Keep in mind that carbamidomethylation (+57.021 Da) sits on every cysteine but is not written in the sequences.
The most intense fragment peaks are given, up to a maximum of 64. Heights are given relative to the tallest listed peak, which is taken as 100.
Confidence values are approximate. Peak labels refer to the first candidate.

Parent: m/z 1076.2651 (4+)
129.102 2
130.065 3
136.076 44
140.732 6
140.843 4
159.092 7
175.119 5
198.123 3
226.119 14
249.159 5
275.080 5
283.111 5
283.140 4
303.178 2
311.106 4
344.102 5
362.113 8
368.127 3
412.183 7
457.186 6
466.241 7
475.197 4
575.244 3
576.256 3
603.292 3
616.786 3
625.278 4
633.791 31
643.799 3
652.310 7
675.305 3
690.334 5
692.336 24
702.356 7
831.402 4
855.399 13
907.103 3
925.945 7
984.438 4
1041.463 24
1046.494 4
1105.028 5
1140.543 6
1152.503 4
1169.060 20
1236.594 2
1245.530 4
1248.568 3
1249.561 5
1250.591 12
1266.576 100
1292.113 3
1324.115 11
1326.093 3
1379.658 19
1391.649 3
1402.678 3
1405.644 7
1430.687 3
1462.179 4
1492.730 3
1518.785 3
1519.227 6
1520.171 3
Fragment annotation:
136.076	immonium Y
159.092	immonium W
175.119	y1
198.123	internal PQ-CO
226.119	internal PQ
275.080	b2
283.111	internal YM[Oxidation]-CO
283.140	internal PQG
303.178	y2
311.106	internal YM[Oxidation]
344.102	b3-H2O
362.113	b3
368.127	internal GYM[Oxidation]
412.183	internal PQGE
457.186	b4-H2O
466.241	y3
475.197	b4
575.244	internal PQGEY
576.256	y9-H2O²⁺
603.292	b5
616.786	b11²⁺
625.278	y10-NH3²⁺
633.791	y10²⁺
643.799	b12-NH3²⁺
652.310	b12²⁺
675.305	y5-NH3
690.334	y11²⁺
692.336	y5
702.356	b6
831.402	b7
855.399	y6
925.945	b16²⁺
984.438	y7
1041.463	y8
1046.494	b10
1105.028	b19²⁺
1140.543	b20²⁺
1152.503	y9-NH3
1169.060	b21²⁺
1248.568	y10-H2O
1250.591	b22²⁺
1266.576	y10
1324.115	b23²⁺
1379.658	y11
1402.678	b13
1405.644	b24²⁺
1462.179	b25²⁺
1492.730	y12
Proposed peptide: CNSIKVEGGTWAVYERPNFAGYM[Oxidation]YILPQGEYPEYQR
How sure: 99%
Modified residues: oxidation on M23; Theoretical neutral mass: 4300.9987 Da; Precursor mass error: +7.6 ppm; Matched intensity: 90%; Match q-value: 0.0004; Stretches of unproven order: C1-N2, G8-T10, Y14-R16, P17-F19, P27-Q28, P32-E33

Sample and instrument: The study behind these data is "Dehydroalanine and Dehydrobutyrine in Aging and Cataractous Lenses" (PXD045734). organism=Homo sapiens. Conditions of this sample: material: lens fiber cells; extract: urea-soluble fraction; lens region: inner nucleus. Digestion of the proteins employed trypsin. The instrument was Q Exactive, and the fragmentation method was HCD.